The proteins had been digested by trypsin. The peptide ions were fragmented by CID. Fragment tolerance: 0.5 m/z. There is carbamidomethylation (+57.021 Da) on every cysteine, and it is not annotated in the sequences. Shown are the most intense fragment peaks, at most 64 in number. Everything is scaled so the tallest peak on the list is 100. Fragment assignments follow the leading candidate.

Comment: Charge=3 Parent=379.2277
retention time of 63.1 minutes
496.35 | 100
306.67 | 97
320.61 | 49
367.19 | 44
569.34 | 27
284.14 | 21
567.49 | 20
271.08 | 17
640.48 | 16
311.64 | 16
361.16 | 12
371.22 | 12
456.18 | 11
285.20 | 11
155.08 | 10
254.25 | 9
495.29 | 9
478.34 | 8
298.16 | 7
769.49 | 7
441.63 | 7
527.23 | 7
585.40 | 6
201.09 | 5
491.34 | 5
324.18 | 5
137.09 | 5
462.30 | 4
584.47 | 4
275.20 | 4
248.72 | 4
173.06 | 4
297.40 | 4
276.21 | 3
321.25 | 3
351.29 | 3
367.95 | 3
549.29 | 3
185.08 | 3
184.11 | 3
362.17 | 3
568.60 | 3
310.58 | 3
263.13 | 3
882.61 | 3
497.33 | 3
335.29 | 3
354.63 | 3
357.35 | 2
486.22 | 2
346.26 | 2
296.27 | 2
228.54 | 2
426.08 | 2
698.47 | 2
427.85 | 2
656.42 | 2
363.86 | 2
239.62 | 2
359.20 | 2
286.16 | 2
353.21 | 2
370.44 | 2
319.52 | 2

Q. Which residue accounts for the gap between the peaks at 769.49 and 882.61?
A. The spacing of 113.12 matches leucine or isoleucine (L/I), whose residue mass is 113.08.

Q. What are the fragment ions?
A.
- 155.08: y1+
- 254.25: y2+
- 284.14: b2+ or y5++
- 311.64: b6-H2O++
- 320.61: b6++
- 367.19: y3+
- 456.18: b4+
- 478.34: y4-H2O+
- 491.34: b9++
- 495.29: y9++
- 496.35: y4+
- 497.33: y4+ iso1
- 567.49: y5+
- 568.60: y5+ iso1
- 569.34: b5+
- 640.48: b6+
- 769.49: b7+
- 882.61: b8+

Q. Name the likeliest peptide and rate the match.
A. FK[Label:13C(6)15N(2)]GDLAEIVK[Label:13C(6)15N(2)], high

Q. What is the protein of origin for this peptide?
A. Tryptophan--tRNA ligase (trpS, P67592), residues 269 to 278.

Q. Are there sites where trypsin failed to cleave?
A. No missed cleavages.

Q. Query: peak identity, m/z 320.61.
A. It is b6++ at m/z 320.61: the first 6 residues (FKGDLA), charge 2+.